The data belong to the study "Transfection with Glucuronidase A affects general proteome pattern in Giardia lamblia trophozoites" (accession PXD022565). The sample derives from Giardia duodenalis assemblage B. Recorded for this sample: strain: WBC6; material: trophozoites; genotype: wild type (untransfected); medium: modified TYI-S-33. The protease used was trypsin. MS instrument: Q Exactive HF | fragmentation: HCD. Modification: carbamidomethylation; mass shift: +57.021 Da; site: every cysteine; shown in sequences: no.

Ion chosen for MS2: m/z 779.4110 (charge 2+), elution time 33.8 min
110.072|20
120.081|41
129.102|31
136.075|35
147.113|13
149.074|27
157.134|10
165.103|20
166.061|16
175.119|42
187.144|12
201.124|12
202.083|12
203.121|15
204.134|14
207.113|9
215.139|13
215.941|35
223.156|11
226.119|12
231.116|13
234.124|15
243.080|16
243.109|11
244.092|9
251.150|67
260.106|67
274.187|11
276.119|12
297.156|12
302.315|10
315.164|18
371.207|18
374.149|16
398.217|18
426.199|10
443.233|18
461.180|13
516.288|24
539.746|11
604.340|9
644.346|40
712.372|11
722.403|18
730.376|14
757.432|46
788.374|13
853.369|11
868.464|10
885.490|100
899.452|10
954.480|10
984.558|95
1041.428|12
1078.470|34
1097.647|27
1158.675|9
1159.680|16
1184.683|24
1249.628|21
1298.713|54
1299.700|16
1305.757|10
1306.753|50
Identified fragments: 175.119 = y_1, 201.124 = int. SL, 202.083 = int. NS, 243.080 = b_2-NH3, 243.109 = int. QN, 260.106 = b_2, 274.187 = y_2, 297.156 = int. NSL-H2O, 315.164 = int. NSL, 374.149 = b_3, 461.180 = b_4, 516.288 = y_4, 644.346 = y_5, 757.432 = y_6, 868.464 = y_7-NH3, 885.490 = y_7, 984.558 = y_8, 1097.647 = y_9, 1184.683 = y_10, 1298.713 = y_11
Top candidate: MQNSLVQLQNQVR
Estimated probability: 0.99
PTMs: none; Monoisotopic mass: 1556.8093 Da; Precursor mass error: -1.2 ppm; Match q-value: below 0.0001; Order taken from the database: M1-Q2, N10-Q11